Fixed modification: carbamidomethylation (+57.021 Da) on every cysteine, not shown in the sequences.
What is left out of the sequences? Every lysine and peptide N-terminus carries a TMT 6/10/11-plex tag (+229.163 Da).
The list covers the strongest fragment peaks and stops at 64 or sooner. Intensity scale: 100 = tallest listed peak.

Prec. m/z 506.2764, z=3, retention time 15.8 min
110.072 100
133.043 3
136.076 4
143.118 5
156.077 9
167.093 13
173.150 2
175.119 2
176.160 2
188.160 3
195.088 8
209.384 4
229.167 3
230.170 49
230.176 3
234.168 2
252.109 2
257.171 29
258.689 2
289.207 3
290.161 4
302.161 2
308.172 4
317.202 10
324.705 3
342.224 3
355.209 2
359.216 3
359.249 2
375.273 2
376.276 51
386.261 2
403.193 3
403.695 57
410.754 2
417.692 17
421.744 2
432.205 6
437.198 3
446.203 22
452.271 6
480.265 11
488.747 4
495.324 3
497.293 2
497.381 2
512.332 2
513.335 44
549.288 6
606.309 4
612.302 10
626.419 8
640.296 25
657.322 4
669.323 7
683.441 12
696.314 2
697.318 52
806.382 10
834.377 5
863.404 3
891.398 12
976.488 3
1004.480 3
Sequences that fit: {"SYCGHGIHK": 0.99}
Mods: only the fixed ones
Formula: C61[13C]8H107N17[15N]2O17S
Monoisotopic mass: 1515.8022 Da
Precursor mass error: +3.4 ppm
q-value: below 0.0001
Order not fixed by the main ion series: none
Annotated peaks: 110.072 -> H immonium, 697.318 -> b4, 376.276 -> y1, 230.170 -> cleaved tag, 513.335 -> y2, 257.171 -> y2++, 640.296 -> b3, 446.203 -> b6++, 417.692 -> b5++, 167.093 -> internal GH-CO, 683.441 -> y4, 891.398 -> b6, 480.265 -> b2, 317.202 -> b1, 612.302 -> a3, 806.382 -> a5, 195.088 -> internal GH, 626.419 -> y3, 669.323 -> a4, 452.271 -> a2, 834.377 -> b5, 136.076 -> Y immonium, 308.172 -> internal HGI, 495.324 -> y2-H2O, 437.198 -> b6-H2O++, 342.224 -> y4++, 289.207 -> a1, 133.043 -> C(cam) immonium, 863.404 -> a6, 976.488 -> a7, 1004.480 -> b7, 410.754 -> y5++, 252.109 -> internal GHG, 359.249 -> y1-NH3

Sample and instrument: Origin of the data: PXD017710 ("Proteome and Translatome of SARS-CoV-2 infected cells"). The sample comes from Homo sapiens. Proteins were proteolysed with trypsin. MS/MS on Q Exactive HF, fragmentation by HCD.